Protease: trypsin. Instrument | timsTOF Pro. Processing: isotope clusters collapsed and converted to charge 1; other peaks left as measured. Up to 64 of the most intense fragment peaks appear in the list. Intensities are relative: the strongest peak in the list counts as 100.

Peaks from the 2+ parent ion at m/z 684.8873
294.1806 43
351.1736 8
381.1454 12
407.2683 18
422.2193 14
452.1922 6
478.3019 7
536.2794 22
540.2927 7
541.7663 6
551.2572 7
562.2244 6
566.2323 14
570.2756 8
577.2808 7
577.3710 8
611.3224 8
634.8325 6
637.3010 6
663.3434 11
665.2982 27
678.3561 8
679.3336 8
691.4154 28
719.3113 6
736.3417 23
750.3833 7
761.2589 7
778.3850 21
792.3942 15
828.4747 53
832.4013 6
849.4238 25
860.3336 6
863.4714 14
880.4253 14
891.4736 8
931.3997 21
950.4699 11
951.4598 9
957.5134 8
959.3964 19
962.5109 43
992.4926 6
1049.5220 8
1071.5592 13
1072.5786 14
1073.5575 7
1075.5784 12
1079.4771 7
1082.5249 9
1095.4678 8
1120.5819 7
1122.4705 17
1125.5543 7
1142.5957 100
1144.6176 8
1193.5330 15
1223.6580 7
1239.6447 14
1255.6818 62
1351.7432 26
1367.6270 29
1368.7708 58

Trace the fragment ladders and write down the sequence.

Precursor m/z 684.8873, charge 2+, neutral mass 1367.760 Da.

Beginning at water plus a proton (19.018), read the y ions from the C-terminus:
y2 294.1806: +275.1628 = perhaps F + K (order unknown)
y3 407.2683: +113.0877 = L/I
y4 478.3019: +71.0336 = A
y5 577.3710: +99.0691 = V
y6 691.4154: +114.0444 = N
y7 828.4747: +137.0593 = H
y8 957.5134: +129.0387 = E
y9 1071.5592: +114.0458 = N
y10 1142.5957: +71.0365 = A
y11 1255.6818: +113.0861 = L/I
The last y ion falls 113.09 short of MH+, which corresponds to L/I

Reading the b ions from the N-terminus, with a proton (1.007) as the start:
b(n) 678.3561: +677.3488 = an open gap
b(n) 792.3942: +114.0381 = N
b(n) 891.4736: +99.0794 = V
b(n) 962.5109: +71.0373 = A
b(n) 1075.5784: +113.0675 = L/I
The gap from the last b ion to the whole peptide (MH+, less water) is 275.18, which corresponds to perhaps F + K (order unknown)

These singly charged ions give only part of the sequence: LLANEHNVAL(275.1628 Da). I and L are not distinguished.

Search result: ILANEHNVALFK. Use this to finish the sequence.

Gap 275.1628 -> FK (275.163)
The peptide's calculated mass is 1367.756 Da.

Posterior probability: 0.99
Ions assigned: 294.1806 -> y2, 407.2683 -> y3, 452.1922 -> int(ANEH), 478.3019 -> y4, 536.2794 -> y9²⁺, 577.3710 -> y5, 678.3561 -> b6, 691.4154 -> y6, 792.3942 -> b7, 828.4747 -> y7, 863.4714 -> a8, 891.4736 -> b8, 957.5134 -> y8, 962.5109 -> b9, 1071.5592 -> y9, 1075.5784 -> b10, 1125.5543 -> y10-NH3, 1142.5957 -> y10, 1255.6818 -> y11, 1368.7708 -> prec